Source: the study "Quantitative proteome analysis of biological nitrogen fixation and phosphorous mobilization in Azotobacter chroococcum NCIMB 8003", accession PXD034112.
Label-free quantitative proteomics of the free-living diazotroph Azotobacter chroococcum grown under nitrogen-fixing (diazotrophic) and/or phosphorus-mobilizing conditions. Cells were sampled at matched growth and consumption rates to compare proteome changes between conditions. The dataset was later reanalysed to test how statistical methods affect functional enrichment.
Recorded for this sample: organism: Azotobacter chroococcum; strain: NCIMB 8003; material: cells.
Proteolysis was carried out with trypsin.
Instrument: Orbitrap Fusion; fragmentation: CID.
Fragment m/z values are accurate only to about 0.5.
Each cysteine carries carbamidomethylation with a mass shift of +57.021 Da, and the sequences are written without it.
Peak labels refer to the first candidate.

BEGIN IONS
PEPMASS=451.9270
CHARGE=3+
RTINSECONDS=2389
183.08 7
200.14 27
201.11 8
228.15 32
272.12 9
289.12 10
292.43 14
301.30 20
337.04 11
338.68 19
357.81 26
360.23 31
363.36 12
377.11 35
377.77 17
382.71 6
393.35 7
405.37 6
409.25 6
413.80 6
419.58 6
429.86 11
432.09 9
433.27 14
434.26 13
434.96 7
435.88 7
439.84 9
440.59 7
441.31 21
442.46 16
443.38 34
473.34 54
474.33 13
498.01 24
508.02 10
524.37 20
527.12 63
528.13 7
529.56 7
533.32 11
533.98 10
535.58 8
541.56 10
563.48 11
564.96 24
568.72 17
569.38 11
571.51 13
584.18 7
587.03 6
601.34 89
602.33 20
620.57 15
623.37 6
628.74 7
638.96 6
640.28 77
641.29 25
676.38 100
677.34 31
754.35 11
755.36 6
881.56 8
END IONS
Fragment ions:
* 289.12 = y3
* 360.23 = y4
* 473.34 = y5
* 601.34 = y6
* 301.30 = y6++
* 357.81 = y7++
* 393.35 = y8++
* 508.02 = y11++
* 620.57 = y13++
* 640.28 = b7
* 377.11 = b8++
* 881.56 = b9
* 498.01 = b10++
* 533.32 = b11++
* 568.72 = b12++
* 200.14 = y2-H2O
* 272.12 = y3-NH3
* 524.37 = b11-H2O++
* 441.31 = b9++ or b4
* 474.33 = y5 iso1
* 602.33 = y6 iso1
* 641.29 = b7 iso1
Rank 1: NPQTGAALQIAAAK (confidence 75%); NPQTGAAIQIAAAK (confidence 20%)
Leucine and isoleucine cannot be told apart here.
Neutral mass: 1352.759 Da